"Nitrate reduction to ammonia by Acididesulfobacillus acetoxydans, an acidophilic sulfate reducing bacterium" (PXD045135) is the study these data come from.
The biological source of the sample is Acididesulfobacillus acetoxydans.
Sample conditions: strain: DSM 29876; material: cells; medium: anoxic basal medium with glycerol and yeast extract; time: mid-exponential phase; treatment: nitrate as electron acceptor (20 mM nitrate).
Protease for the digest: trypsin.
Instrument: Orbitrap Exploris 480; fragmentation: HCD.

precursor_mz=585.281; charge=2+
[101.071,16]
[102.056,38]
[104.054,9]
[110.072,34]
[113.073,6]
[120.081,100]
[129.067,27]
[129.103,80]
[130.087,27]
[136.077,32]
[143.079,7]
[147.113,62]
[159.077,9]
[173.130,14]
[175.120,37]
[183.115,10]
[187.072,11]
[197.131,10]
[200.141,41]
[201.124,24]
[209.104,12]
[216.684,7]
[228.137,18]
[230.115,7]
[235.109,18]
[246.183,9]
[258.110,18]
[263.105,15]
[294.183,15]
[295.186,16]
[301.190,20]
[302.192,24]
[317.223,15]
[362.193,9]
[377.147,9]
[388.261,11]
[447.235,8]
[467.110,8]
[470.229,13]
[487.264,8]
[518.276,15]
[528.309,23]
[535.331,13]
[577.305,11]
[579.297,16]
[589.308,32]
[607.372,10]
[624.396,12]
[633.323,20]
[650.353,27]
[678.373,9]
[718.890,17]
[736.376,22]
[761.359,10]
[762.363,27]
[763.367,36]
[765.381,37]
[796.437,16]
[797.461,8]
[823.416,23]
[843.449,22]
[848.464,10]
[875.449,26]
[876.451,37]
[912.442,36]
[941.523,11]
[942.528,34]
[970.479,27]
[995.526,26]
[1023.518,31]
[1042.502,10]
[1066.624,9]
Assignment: AGEFDDFAAVK, probability 0.99
Modified residues: none
Explained intensity: 36%
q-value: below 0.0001
Source protein: Formate C-acetyltransferase (DEACI_0759, A0A8S0W6S0)
Residues the ladder does not order: A1-G2
Interpreted peaks: 101.071 -> a2+; 102.056 -> Imm-E; 120.081 -> Imm-F; 129.067 -> b2+; 129.103 -> y1-H2O+; 130.087 -> y1-NH3+; 147.113 -> y1+; 230.115 -> a3+; 246.183 -> y2+; 258.110 -> b3+; 317.223 -> y3+; 388.261 -> y4+; 535.331 -> y5+; 633.323 -> y6-NH3+; 650.353 -> y6+; 765.381 -> y7+; 912.442 -> y8+